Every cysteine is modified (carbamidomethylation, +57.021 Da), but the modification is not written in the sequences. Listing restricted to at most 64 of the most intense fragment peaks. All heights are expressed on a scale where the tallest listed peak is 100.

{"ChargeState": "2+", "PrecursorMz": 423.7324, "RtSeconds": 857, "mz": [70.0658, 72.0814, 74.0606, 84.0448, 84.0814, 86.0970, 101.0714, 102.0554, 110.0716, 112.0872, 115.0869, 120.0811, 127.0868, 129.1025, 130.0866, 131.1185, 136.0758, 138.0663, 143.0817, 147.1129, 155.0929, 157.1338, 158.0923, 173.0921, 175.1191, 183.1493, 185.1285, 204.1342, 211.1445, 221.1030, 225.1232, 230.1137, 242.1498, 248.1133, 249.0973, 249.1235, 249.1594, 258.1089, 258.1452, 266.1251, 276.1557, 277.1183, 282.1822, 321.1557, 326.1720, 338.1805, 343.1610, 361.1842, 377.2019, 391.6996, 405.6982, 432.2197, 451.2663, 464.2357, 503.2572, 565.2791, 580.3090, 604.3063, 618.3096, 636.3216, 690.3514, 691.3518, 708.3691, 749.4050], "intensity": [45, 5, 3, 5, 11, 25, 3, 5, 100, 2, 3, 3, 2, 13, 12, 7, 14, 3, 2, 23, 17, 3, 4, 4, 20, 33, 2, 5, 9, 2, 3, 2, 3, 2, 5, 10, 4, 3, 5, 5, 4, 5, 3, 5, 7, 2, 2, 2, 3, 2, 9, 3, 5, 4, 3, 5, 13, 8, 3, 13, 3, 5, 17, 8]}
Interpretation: PLATSTEK (very strong)
PTMs: none
Error: +0.9 ppm
Backbone bonds with an ion: 7 of 7
From protein: Nucleolar protein dao-5 (dao-5, Q9XVS4)
Location: 878-885
Protein's organism: Caenorhabditis elegans
Observed mass: 845.450 Da
Residues the ladder does not order: none
Fragment assignments: 70.07 P immonium, 74.06 T immonium, 84.04 E-H2O immonium, 84.08 K-NH3 immonium, 86.10 L/I immonium, 102.06 E immonium, 129.10 y1-H2O, 130.09 y1-NH3, 147.11 y1, 183.15 a2, 211.14 b2, 258.15 y2-H2O, 276.16 y2, 282.18 b3, 377.20 y3, 464.24 y4, 565.28 y5, 618.31 y6-H2O, 636.32 y6, 749.41 y7

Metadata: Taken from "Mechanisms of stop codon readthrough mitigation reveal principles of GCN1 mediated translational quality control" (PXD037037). Species in the dataset: Caenorhabditis elegans and Homo sapiens. Digestion enzyme: trypsin. Acquisition: HCD on Q Exactive HF.